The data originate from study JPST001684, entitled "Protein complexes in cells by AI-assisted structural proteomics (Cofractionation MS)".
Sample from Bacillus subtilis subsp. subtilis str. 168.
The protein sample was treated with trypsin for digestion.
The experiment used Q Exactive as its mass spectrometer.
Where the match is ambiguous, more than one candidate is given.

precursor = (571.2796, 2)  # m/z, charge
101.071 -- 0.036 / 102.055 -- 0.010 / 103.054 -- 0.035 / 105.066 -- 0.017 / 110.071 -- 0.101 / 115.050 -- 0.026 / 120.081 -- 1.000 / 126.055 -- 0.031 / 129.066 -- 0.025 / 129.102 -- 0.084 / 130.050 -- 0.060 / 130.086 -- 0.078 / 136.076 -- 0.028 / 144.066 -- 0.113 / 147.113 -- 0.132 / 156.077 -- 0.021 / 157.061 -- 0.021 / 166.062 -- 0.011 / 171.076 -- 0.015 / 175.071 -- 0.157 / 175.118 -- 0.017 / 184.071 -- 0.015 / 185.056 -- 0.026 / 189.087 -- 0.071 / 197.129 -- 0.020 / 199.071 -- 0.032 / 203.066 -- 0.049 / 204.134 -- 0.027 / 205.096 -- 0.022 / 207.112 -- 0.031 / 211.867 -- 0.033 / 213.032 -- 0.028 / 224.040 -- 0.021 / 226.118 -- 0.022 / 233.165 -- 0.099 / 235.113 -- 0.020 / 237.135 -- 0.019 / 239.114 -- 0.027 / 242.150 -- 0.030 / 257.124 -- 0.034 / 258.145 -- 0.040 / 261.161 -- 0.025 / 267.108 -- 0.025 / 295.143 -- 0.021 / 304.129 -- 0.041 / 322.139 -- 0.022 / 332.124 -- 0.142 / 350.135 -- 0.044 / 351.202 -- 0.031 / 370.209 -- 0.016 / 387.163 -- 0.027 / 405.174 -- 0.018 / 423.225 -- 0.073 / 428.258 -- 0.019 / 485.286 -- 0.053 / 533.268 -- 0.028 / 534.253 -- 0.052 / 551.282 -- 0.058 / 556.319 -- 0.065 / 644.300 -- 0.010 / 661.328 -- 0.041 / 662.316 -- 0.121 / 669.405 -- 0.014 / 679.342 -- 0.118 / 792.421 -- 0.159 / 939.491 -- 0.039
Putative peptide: DSFLQQFEK - firm, 99%
Modified residues: none
Calculated mass: 1140.5451 Da
Error: -0.4 ppm
Explained intensity: 70%
Bond coverage: 6 of 8
Protein: Aminodeoxychorismate synthase component 1 (pabB, P28820)
Position in protein: 16-24
Order not shown by the fragments: D1-S2, F7-E8
Marked peaks: Imm-Q = 101.071 | Imm-E = 102.055 | Imm-F = 120.081 | y(1)-H2O+ = 129.102 | y(1)-NH3+ = 130.086 | y(1)+ = 147.113 | a(2)+ = 175.071 | b(2)-H2O+ = 185.056 | b(2)+ = 203.066 | int(FL-CO) = 233.165 | int(LQ) = 242.150 | int(QQ) = 257.124 | y(2)-H2O+ = 258.145 | int(FL) = 261.161 | a(3)+ = 322.139 | b(3)-H2O+ = 332.124 | b(3)+ = 350.135 | int(LQQ) = 370.209 | int(QFE-H2O) = 387.163 | int(QFE) = 405.174 | y(3)+ = 423.225 | y(4)-H2O+ = 533.268 | y(4)-NH3+ = 534.253 | y(4)+ = 551.282 | y(5)-H2O+ = 661.328 | y(5)-NH3+ = 662.316 | y(5)+ = 679.342 | y(6)+ = 792.421 | y(7)+ = 939.491